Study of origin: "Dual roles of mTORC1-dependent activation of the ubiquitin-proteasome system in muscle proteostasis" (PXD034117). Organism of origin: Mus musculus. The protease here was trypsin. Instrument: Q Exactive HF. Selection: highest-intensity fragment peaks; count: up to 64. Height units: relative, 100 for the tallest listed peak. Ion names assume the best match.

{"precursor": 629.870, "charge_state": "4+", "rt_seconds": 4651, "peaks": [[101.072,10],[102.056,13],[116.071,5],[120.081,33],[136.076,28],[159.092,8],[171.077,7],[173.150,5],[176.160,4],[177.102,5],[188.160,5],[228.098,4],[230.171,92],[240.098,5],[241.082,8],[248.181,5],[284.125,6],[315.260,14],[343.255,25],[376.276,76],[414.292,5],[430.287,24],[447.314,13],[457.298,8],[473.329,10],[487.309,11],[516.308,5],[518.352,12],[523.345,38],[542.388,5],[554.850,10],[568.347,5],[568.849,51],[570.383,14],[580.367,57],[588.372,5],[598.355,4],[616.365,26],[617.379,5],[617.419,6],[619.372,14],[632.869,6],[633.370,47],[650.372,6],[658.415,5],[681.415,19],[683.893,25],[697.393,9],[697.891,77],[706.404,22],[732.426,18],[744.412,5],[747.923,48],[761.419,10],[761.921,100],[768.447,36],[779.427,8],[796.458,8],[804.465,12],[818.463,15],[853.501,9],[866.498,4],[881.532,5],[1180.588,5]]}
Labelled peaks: 376.28 -> y1, 523.35 -> y2, 580.37 -> y3, 681.42 -> y4, 768.45 -> y5, 881.53 -> y6, 343.26 -> b1, 430.29 -> b2, 616.37 -> b3, 779.43 -> b4, 568.85 -> b5²⁺, 633.37 -> b6²⁺, 697.89 -> b7²⁺, 761.92 -> b8²⁺, 818.46 -> b9²⁺, 598.36 -> b3-H2O, 761.42 -> b4-H2O, 866.50 -> b10-NH3²⁺, 315.26 -> a1, 588.37 -> a3, 487.31 -> internal-K[+229.1629]E, 650.37 -> internal-YK[+229.1629]E, 744.41 -> internal-K[+229.1629]EEQ, 101.07 -> immonium Q, 102.06 -> immonium E, 120.08 -> immonium F, 136.08 -> immonium Y, 159.09 -> immonium W, 230.17 -> cleaved tag
Proposed peptide: [+229.1629]-ISWYK[+229.1629]EEQLLSTGFK[+229.1629], probability 0.99
Modified residues: a TMT 6/10/11-plex tag on the N-terminus, a TMT 6/10/11-plex tag on K5 and a TMT 6/10/11-plex tag on K15 | Chemical formula: C110[13C]12H189N22[15N]3O31 | Theoretical neutral mass: 2515.4295 Da | Bond coverage: 14 of 14 | Protein match: Titin (Ttn, A2ASS6) | Protein's organism: Mus musculus | Stretches of unproven order: none